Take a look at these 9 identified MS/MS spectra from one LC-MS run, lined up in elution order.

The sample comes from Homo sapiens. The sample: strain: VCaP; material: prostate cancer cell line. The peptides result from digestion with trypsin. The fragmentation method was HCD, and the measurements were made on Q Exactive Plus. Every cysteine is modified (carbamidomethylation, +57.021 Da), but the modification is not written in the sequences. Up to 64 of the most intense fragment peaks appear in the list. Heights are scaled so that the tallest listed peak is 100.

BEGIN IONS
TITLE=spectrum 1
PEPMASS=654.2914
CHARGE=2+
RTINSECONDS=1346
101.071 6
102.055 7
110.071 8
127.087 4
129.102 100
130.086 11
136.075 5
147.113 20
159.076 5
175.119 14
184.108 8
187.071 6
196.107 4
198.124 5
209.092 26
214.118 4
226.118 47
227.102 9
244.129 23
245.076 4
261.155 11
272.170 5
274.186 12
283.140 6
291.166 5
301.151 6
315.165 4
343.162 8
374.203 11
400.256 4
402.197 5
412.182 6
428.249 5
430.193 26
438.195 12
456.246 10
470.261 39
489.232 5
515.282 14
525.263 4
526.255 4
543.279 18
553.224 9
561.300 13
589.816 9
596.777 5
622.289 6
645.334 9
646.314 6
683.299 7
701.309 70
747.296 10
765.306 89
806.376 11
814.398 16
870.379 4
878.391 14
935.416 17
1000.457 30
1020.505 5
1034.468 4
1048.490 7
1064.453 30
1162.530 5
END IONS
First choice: DKGEIPDDM[+15.9949]GSK
P(correct): 99%
Intensity explained: 68%
Backbone bonds with an ion: 9 of 11
Peak assignments: 102.055 is imm(E), 129.102 is y1-18, 130.086 is y1-17, 147.113 is y1, 226.118 is b2-18, 227.102 is b2-17, 244.129 is b2, 283.140 is b3-18, 291.166 is y3, 301.151 is b3, 315.165 is KGE internal, 374.203 is y4-64, 402.197 is a4, 412.182 is b4-18, 428.249 is KGEI internal, 430.193 is b4, 489.232 is y5-64, 515.282 is a5, 525.263 is b5-18, 526.255 is b5-17, 543.279 is b5, 553.224 is y5, 596.777 is y11(2+), 622.289 is parent-64(2+), 701.309 is y7-64, 747.296 is y7-18, 765.306 is y7, 814.398 is y8-64, 870.379 is b8, 878.391 is y8, 1000.457 is y10-64, 1064.453 is y10

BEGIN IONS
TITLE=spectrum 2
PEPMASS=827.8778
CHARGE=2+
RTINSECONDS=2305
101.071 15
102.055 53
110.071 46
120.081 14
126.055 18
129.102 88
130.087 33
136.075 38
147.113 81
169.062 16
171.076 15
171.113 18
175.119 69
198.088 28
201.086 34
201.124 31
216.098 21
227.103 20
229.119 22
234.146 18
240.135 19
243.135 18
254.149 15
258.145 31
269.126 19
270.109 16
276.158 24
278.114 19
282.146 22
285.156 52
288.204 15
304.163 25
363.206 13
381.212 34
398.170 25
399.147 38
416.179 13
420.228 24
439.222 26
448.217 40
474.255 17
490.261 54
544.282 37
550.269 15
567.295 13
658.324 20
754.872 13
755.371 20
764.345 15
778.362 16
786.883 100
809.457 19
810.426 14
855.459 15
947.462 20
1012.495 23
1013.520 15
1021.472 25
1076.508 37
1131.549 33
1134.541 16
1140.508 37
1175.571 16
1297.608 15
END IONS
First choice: QSAEVENM[+15.9949]M[+15.9949]ISVER
P(correct): 90%
Intensity explained: 25%
Backbone bonds with an ion: 6 of 13
Peak assignments: 101.071 is a1, 102.055 is imm(E), 175.119 is y1, 198.088 is b2-18, 216.098 is b2, 269.126 is b3-18, 270.109 is b3-17, 304.163 is y2, 398.170 is b4-18, 416.179 is b4, 490.261 is y4, 947.462 is y8-64, 1076.508 is y9-64, 1140.508 is y9, 1175.571 is y10-64

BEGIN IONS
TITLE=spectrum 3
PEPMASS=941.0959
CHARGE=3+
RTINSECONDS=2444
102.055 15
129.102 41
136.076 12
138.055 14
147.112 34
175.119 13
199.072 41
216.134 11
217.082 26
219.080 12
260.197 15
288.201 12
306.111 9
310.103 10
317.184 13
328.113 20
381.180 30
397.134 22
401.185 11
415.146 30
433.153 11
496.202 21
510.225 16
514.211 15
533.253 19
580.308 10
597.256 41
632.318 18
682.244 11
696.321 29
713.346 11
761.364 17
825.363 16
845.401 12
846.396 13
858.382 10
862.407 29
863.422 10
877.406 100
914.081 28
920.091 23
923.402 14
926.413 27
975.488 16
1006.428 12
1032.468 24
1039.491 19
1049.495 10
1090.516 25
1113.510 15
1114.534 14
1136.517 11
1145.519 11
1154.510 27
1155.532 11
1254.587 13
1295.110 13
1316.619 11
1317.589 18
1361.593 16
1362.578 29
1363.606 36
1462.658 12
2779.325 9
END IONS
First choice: ESESVSKEEKEQNYDLTEVSESM[+15.9949]K
P(correct): 99%
Intensity explained: 47%
Backbone bonds with an ion: 13 of 23
Peak assignments: 102.055 is a1, 129.102 is y1-18, 136.076 is imm(Y), 147.112 is y1, 199.072 is b2-18, 217.082 is b2, 317.184 is y3-64, 328.113 is b3-18, 381.180 is y3, 415.146 is b4-18, 433.153 is b4, 510.225 is y4, 514.211 is b5-18, 533.253 is y5-64, 597.256 is y5, 696.321 is y6, 761.364 is y7-64, 825.363 is y7, 858.382 is b8-18, 862.407 is y8-64, 926.413 is y8, 1039.491 is y9, 1136.517 is y10-18, 1145.519 is y19(2+), 1154.510 is y10, 1317.589 is y11

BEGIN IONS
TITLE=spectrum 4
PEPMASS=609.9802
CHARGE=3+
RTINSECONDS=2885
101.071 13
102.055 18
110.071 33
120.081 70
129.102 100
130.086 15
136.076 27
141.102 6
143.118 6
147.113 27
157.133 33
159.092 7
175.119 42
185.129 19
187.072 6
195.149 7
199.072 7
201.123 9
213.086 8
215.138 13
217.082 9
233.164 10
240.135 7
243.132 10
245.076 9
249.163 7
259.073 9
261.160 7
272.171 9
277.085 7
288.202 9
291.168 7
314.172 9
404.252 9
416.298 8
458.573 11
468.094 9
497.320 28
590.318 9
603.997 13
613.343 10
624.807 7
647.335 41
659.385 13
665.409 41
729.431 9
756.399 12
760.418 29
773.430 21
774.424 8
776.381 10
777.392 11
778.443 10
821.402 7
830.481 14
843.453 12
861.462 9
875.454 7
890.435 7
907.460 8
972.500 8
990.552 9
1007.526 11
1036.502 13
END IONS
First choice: KFLESTDSFNNELKR
P(correct): 90%
Intensity explained: 21%
Backbone bonds with an ion: 5 of 14
Peak assignments: 102.055 is imm(E), 120.081 is imm(F), 175.119 is y1, 416.298 is y3, 659.385 is y5, 756.399 is y6-17, 773.430 is y6, 821.402 is b7, 890.435 is b8-18, 1007.526 is y8
Likely interfering peptide: AIEM[+15.9949]LGGELGSK [z=2] - 147.113 is y1, 185.129 is b2, 291.168 is y3, 314.172 is b3, 404.252 is y4, 590.318 is y6, 647.335 is y7, 760.418 is y8, 907.460 is y9, 1036.502 is y10

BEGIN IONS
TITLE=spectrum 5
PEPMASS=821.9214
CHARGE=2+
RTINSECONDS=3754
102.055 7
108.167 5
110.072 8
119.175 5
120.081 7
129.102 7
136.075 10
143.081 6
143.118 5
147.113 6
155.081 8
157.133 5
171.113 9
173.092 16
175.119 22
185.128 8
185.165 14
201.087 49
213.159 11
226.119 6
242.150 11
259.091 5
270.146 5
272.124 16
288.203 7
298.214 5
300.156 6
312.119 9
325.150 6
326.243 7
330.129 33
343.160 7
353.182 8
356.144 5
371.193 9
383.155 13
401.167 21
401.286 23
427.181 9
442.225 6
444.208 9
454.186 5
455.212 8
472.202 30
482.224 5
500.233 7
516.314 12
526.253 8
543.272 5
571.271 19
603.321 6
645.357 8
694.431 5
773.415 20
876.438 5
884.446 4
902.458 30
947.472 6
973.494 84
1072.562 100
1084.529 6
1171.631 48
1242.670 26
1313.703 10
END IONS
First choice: AEEAAVVAEQEDLLR
P(correct): 99%
Intensity explained: 75%
Backbone bonds with an ion: 13 of 14
Peak assignments: 102.055 is imm(E), 143.081 is AA internal, 143.118 is AV-28 internal, 171.113 is AV internal, 173.092 is a2, 175.119 is y1, 201.087 is b2, 242.150 is AAV internal, 259.091 is EE internal, 272.124 is EAA internal, 288.203 is y2, 300.156 is VAE internal, 312.119 is b3-18, 330.129 is b3, 371.193 is EAAV internal, 383.155 is b4-18, 401.167 is b4, 401.286 is y3, 444.208 is a5, 472.202 is b5, 516.314 is y4, 571.271 is b6, 645.357 is y5, 773.415 is y6, 884.446 is y7-18, 902.458 is y7, 973.494 is y8, 1072.562 is y9, 1171.631 is y10, 1242.670 is y11, 1313.703 is y12

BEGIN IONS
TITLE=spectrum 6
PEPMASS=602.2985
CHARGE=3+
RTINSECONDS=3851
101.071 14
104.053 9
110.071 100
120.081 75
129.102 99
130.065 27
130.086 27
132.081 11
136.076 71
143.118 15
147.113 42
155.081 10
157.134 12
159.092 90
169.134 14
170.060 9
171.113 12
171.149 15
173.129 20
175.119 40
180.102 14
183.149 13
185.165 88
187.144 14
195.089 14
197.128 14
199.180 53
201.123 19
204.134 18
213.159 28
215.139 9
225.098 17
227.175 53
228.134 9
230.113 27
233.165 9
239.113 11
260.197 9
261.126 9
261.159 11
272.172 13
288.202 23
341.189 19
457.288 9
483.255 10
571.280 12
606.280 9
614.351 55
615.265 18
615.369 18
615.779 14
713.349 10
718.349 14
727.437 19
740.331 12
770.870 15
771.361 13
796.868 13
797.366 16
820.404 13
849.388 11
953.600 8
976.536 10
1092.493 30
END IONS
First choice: VLLSYHGWMFTEHGK
P(correct): 99%
Intensity explained: 61%
Backbone bonds with an ion: 9 of 14
Peak assignments: 104.053 is imm(M), 110.071 is imm(H), 120.081 is imm(F), 129.102 is y1-18, 130.086 is y1-17, 136.076 is imm(Y), 147.113 is y1, 159.092 is imm(W), 173.129 is LS-28 internal, 185.165 is a2, 195.089 is HG internal, 199.180 is LL-28 internal, 201.123 is LS internal, 204.134 is y2, 213.159 is b2, 227.175 is LL internal, 341.189 is y3, 571.280 is y5, 606.280 is y10-18(2+), 718.349 is y6, 740.331 is y12(2+), 796.868 is y13(2+), 797.366 is y13(2+) isotope, 849.388 is y7, 1092.493 is y9

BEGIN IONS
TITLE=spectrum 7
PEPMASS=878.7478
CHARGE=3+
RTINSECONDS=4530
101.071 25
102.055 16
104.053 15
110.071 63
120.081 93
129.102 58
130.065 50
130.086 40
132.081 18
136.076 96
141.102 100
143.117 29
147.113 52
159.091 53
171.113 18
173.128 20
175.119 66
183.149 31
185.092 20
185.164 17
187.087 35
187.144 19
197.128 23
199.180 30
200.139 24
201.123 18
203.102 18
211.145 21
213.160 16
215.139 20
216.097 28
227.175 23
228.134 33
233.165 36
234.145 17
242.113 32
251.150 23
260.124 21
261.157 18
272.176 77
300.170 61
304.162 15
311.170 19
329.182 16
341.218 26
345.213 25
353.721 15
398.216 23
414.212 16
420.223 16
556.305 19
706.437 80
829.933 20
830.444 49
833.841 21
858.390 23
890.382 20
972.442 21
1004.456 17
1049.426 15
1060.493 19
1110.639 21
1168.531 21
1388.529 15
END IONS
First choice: LWNTLNLIITSDHGM[+15.9949]TQCSEER
P(correct): 90%
Intensity explained: 28%
Backbone bonds with an ion: 7 of 21
Peak assignments: 101.071 is imm(Q), 102.055 is imm(E), 104.053 is imm(M), 110.071 is imm(H), 159.091 is imm(W), 175.119 is y1, 272.176 is a2, 300.170 is b2, 304.162 is y2, 311.170 is NTL-18 internal, 329.182 is NTL internal, 341.218 is LNL internal, 414.212 is b3, 833.841 is y14(2+), 858.390 is y15-64(2+), 890.382 is y15(2+), 1049.426 is y9-64, 1060.493 is y18(2+)

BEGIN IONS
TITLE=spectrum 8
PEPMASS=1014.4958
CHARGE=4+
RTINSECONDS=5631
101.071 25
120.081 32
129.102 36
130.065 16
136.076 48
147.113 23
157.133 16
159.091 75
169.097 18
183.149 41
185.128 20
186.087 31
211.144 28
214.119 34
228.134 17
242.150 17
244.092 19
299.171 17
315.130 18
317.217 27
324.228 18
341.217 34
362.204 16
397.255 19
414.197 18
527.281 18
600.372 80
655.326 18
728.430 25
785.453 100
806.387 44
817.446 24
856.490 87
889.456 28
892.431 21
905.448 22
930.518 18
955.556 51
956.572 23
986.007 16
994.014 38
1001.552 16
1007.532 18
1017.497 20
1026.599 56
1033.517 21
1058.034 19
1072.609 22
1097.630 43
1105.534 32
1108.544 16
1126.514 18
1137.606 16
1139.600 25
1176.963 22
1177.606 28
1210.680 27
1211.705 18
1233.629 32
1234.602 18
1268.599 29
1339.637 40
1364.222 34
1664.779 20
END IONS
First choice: VNPSQTHNNLYAWGQETGAPILTDDVSLQVFM[+15.9949]DHLK
P(correct): 90%
Intensity explained: 36%
Backbone bonds with an ion: 12 of 35
Peak assignments: 101.071 is imm(Q), 120.081 is imm(F), 129.102 is y1-18, 136.076 is imm(Y), 147.113 is y1, 159.091 is imm(W), 214.119 is b2, 315.130 is GQE internal, 324.228 is PIL internal, 341.217 is LQV internal, 397.255 is y3, 414.197 is PSQT internal, 655.326 is PILTDD internal, 806.387 is y6, 905.448 is y7, 994.014 is y17(2+), 1033.517 is y8, 1058.034 is y19(2+), 1105.534 is b10, 1233.629 is y10, 1268.599 is b11, 1339.637 is b12

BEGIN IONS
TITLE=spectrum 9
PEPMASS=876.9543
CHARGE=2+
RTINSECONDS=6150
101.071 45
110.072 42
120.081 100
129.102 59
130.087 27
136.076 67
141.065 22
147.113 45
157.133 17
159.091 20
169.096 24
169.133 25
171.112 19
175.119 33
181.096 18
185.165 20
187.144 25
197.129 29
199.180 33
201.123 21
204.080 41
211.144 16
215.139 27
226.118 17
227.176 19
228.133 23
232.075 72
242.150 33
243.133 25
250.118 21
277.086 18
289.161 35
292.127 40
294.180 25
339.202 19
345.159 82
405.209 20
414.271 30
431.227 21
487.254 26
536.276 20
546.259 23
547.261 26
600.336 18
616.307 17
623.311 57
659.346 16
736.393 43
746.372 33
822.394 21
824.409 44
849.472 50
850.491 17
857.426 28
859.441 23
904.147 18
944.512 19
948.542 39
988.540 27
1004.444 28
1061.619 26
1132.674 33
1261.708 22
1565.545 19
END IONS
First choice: CALM[+15.9949]EALVLISNQFK
P(correct): 99%
Intensity explained: 41%
Backbone bonds with an ion: 12 of 14
Peak assignments: 101.071 is imm(Q), 120.081 is imm(F), 129.102 is y1-18, 130.087 is y1-17, 147.113 is y1, 204.080 is a2, 232.075 is b2, 294.180 is y2, 345.159 is b3, 405.209 is y3-17, 536.276 is y4, 623.311 is y5, 736.393 is y6, 849.472 is y7, 948.542 is y8, 1061.619 is y9, 1132.674 is y10, 1261.708 is y11